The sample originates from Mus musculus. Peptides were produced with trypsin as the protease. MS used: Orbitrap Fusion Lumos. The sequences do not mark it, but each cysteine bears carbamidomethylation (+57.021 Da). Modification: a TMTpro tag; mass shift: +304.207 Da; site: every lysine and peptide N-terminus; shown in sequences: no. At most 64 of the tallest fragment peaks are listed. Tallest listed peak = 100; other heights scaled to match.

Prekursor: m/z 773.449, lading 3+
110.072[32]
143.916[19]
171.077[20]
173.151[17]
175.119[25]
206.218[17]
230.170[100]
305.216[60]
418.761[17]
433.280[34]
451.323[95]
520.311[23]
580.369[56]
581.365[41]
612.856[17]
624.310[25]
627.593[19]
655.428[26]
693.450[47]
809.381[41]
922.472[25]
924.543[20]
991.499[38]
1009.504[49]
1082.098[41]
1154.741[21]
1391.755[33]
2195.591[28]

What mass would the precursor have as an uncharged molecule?
2317.325 Da, i.e. (m/z − 1.00728) × 3.

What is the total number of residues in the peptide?
Its length is 12 residues.

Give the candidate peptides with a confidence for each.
{"QSCELSPSKLEK": "99%"}

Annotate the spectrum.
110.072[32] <none>
143.916[19] <none>
171.077[20] <none>
173.151[17] <none>
175.119[25] <none>
206.218[17] <none>
230.170[100] <none>
305.216[60] <intact tag>
418.761[17] <none>
433.280[34] <b1+>
451.323[95] <y1+>
520.311[23] <b2+>
580.369[56] <y2+>
581.365[41] <none>
612.856[17] <none>
624.310[25] <none>
627.593[19] <none>
655.428[26] <y6++>
693.450[47] <y3+>
809.381[41] <b4+>
922.472[25] <b5+>
924.543[20] <none>
991.499[38] <b6-H2O+>
1009.504[49] <b6+>
1082.098[41] <none>
1154.741[21] <none>
1391.755[33] <none>
2195.591[28] <none>

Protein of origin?
Ras GTPase-activating protein 1 (Rasa1, E9PYG6), residues 817 to 828.

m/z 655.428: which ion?
The ion at m/z 655.428 is y6++, corresponding to the last 6 residues (PSKLEK), charge 2+.

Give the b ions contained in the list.
b1, b2, b4, b5 and b6.

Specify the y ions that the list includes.
y1, y2, y3 and y6.